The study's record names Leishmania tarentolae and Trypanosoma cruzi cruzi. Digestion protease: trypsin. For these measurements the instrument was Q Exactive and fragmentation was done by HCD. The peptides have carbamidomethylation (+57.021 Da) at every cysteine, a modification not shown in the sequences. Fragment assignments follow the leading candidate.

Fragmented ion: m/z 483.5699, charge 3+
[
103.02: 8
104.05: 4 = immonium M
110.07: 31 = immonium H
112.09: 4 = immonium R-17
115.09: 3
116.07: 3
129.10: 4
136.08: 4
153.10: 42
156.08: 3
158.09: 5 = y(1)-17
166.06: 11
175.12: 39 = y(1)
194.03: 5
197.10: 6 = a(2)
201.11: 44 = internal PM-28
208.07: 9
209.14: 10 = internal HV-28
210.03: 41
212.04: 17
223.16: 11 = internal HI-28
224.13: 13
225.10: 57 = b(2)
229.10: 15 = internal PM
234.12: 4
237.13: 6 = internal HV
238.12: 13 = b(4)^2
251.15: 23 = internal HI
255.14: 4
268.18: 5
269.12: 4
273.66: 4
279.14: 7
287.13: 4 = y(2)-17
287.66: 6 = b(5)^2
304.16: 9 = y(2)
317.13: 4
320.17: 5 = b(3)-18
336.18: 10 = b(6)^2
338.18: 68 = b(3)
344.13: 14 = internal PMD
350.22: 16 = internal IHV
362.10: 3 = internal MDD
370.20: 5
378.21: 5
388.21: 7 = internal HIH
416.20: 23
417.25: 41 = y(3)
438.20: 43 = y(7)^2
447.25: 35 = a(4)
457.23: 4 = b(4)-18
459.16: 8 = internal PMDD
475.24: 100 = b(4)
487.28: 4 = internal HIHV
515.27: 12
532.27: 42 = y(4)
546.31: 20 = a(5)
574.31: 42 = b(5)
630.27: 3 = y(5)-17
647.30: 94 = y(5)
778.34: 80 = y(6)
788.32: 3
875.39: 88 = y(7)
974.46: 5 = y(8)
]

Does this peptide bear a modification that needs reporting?
No, none to report.

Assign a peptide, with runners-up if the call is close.
SHIHVPMDDLER 0.99

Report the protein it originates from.
SET domain-containing protein (LtaPh_2200400, A0A640KHD7, Leishmania tarentolae), residues 156 to 167.